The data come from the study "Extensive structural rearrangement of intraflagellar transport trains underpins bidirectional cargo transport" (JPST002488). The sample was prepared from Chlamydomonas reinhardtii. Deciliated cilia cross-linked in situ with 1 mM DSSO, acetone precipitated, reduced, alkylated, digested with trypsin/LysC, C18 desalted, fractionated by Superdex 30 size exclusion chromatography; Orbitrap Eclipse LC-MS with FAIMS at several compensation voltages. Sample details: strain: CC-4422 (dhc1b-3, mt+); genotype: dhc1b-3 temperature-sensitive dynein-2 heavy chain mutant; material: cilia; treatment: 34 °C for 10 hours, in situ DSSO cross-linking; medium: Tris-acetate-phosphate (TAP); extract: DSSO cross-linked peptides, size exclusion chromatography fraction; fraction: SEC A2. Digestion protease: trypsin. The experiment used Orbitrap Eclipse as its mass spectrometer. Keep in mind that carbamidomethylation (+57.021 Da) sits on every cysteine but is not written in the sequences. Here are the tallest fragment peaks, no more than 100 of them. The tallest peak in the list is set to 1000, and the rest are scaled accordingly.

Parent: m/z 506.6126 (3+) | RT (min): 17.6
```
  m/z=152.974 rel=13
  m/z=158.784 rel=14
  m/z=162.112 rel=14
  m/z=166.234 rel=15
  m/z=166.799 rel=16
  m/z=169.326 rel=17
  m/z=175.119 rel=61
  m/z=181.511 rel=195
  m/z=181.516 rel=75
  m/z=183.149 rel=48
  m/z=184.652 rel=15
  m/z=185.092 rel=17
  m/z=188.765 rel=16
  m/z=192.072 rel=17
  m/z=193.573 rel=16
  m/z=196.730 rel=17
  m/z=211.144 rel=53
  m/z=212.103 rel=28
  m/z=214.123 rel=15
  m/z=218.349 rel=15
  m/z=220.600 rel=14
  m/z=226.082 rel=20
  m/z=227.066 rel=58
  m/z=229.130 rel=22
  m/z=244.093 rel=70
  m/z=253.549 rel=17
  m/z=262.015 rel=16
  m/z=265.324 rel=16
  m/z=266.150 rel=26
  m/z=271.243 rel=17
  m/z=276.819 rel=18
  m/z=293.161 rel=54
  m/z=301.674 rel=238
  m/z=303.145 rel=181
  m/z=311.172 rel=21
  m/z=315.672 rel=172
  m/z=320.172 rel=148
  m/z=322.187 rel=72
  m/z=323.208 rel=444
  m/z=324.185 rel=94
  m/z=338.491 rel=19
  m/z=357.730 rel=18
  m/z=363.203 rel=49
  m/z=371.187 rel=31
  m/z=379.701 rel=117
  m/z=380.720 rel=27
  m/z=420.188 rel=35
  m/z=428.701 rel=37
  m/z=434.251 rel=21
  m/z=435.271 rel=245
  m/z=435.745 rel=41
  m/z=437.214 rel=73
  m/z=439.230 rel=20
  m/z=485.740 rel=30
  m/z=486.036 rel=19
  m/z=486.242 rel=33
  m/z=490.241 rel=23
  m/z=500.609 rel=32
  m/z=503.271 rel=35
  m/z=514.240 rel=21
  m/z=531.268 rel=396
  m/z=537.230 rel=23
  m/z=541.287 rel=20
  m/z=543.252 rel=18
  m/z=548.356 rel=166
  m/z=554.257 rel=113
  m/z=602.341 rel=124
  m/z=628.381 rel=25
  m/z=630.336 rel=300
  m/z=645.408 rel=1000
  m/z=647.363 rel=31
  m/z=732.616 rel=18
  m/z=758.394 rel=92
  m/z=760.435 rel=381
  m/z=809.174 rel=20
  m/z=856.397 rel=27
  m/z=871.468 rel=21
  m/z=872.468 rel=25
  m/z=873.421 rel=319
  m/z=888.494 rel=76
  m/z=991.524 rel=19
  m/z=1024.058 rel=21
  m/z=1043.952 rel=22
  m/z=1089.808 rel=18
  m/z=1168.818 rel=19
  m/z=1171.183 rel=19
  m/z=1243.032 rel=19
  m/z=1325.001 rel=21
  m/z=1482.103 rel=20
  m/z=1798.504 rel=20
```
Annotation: 175.12: y1 +R; 322.19: y2 +F; 435.27: y3 +L; 548.36: y4 +L; 645.41: y5 +P; 323.21: y5^2+; 760.44: y6 +D; 380.72: y6^2+; 888.49: y7 +Q; 320.17: b2 +YR; 531.27: b4 +PN; 630.34: b5 +V; 315.67: b5^2+; 758.39: b6 +Q; 379.70: b6^2+; 873.42: b7 +D; 437.21: b7^2+; 485.74: b8^2+ +P; 628.38: y5-17; 871.47: y7-17; 435.75: y7-18^2+; 303.15: b2-17; 514.24: b4-17; 371.19: b6-17^2+; 856.40: b7-17; 428.70: b7-17^2+; 503.27: a4; 602.34: a5; 500.61: p-18^3+; 183.15: int PL-28; 211.14: int PL; 212.10: int PN; 244.09: int QD; 311.17: int PNV; 439.23: int PNVQ; 554.26: int PNVQD; 486.24: b8^2+ isotope
Top hit: YRPNVQDPLLFR (99%)
Mods: none
Chemical formula: C70H108N20O18
Explained intensity: 76%
Bonds covered: 9 of 11
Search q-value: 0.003
Source protein: Intraflagellar transport protein 81 (IFT81, Q68RJ5)
Protein's organism: Chlamydomonas reinhardtii
Precursor neutral mass: 1516.816 Da